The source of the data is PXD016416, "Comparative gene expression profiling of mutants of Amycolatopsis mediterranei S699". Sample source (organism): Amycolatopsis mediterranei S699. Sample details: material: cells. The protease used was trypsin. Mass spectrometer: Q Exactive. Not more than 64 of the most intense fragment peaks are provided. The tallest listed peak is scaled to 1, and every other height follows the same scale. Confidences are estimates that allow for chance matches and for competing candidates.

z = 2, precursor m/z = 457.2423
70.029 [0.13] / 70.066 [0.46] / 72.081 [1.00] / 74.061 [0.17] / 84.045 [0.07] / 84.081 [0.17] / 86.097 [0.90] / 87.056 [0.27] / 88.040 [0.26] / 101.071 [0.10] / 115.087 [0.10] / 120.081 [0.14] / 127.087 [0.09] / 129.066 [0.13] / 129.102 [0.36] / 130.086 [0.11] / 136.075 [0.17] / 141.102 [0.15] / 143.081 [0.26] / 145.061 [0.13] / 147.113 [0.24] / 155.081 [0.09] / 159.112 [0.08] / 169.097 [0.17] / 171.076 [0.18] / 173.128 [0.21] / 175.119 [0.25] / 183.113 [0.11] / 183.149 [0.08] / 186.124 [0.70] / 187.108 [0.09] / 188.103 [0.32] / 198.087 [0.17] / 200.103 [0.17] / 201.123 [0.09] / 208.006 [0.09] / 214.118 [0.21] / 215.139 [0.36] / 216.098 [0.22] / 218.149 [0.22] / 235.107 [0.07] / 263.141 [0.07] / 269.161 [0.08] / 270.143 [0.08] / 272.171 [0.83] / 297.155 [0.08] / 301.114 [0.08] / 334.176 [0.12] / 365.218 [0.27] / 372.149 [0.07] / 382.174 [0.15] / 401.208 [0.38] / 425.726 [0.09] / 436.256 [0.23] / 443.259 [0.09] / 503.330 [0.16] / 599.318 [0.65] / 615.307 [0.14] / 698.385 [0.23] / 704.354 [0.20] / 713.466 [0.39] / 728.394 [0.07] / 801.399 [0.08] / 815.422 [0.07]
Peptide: NTVYAFAK, probability 0.99
PTMs: none | Elemental formula: C43H64N10O12 | Monoisotopic mass: 912.4705 Da | Intensity explained: 39% | Protein's organism: Amycolatopsis mediterranei | Measured neutral mass: 912.470 Da | Order not shown by the fragments: N1-T2
Identified fragments:
ion	m/z
immonium V	72.08
immonium T	74.06
immonium K-NH3	84.08
a1	87.06
immonium F	120.08
y1-H2O	129.10
y1-NH3	130.09
immonium Y	136.08
y1	147.11
a2	188.10
b2-H2O	198.09
y2-NH3	201.12
b2	216.10
y2	218.15
b3-H2O	297.16
int. VYA	334.18
y3	365.22
int. YAF	382.17
y4	436.26
y5	599.32
y6	698.39